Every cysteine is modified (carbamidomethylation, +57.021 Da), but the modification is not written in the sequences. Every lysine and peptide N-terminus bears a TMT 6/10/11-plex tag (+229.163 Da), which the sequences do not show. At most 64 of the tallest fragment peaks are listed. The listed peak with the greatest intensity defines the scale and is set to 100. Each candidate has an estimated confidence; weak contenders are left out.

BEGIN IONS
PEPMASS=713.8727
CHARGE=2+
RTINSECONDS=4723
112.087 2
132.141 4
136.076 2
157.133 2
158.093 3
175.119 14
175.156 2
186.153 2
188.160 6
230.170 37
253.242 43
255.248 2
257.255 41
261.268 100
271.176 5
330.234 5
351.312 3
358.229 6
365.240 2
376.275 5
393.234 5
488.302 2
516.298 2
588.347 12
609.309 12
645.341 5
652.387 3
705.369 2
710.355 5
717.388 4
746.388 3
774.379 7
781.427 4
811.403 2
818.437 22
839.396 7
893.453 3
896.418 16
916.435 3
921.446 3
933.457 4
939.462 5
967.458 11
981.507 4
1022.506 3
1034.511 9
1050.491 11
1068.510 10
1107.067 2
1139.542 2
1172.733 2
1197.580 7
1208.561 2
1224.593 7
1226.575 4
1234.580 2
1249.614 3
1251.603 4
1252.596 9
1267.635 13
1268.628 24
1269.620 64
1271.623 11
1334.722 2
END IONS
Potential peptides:
1. YTDTEGATALR 99%
Molecular formula: C58[13C]4H100N15[15N]O22 | Monoisotopic mass: 1425.7303 Da | Precursor mass error: +0.4 ppm | Matched intensity: 33% | Backbone bonds with an ion: 10 of 10 | From protein: VWFA domain-containing protein (MGAL_10B015620, A0A8B6D4Z7) | Stretches of unproven order: none
Peak labels: 112.087 is Imm-R-17; 136.076 is Imm-Y; 158.093 is y1-17; 175.119 is y1; 230.170 is cleaved tag; 271.176 is y2-17; 365.240 is a1; 393.234 is b1; 588.347 is y6; 609.309 is b3; 710.355 is b4; 717.388 is y7; 811.403 is a5; 818.437 is y8; 839.396 is b5; 896.418 is b6; 916.435 is y9-17; 933.457 is y9; 939.462 is a7; 967.458 is b7; 1034.511 is y10; 1050.491 is b8-18; 1068.510 is b8; 1139.542 is b9

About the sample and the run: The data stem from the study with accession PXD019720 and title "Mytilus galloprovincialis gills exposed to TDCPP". The analysed material came from Mytilus galloprovincialis. The enzyme used for digestion was trypsin. Measured on LTQ Orbitrap Elite.